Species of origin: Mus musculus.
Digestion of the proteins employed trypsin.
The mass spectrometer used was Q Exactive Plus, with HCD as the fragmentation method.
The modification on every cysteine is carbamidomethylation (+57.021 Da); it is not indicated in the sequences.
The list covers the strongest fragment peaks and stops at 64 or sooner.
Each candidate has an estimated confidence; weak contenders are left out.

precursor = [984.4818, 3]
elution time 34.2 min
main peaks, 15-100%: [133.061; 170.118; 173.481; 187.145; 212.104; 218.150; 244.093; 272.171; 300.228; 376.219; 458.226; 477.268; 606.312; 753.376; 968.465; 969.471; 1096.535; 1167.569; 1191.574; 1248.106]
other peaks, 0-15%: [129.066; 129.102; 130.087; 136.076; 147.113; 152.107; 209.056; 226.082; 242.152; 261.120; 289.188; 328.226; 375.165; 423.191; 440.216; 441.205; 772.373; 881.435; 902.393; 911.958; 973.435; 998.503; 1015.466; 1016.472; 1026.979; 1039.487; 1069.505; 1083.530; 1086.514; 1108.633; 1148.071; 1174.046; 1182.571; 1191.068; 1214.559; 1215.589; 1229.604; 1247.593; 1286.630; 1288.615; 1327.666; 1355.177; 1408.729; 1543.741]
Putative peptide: DQK[+86.0368]LSELDDRADALQAGASQFETSAAK, good, 90%
PTMs: hydroxyisobutyrylation on K3; Formula: C123H199N35O49; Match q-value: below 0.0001; Measured neutral mass: 2950.424 Da; Residues the ladder does not order: D1-Q2, S5-R10, A11-A13, L14-Q15
Fragment annotation: int(AG) (129.066) | y1-H2O (129.102) | y1-NH3 (130.087) | y1 (147.113) | y2 (218.150) | b2-H2O (226.082) | int(LQ) (242.152) | b2 (244.093) | y3 (289.188) | int(K[+86.0368]L-CO) (300.228) | int(K[+86.0368]L) (328.226) | y4 (376.219) | b3-H2O (440.216) | b3-NH3 (441.205) | b3 (458.226) | y5 (477.268) | y6 (606.312) | y7 (753.376) | b13(2+) (772.373) | y8 (881.435) | y9 (968.465) | b19-H2O(2+) (1026.979) | y10 (1039.487) | y11 (1096.535) | y12 (1167.569) | y23-NH3(2+) (1182.571) | y23(2+) (1191.068) | y23(2+) 13C (1191.574) | y24(2+) (1247.593) | b10 (1286.630) | b23(2+) (1288.615) | y14 (1408.729) | b13 (1543.741)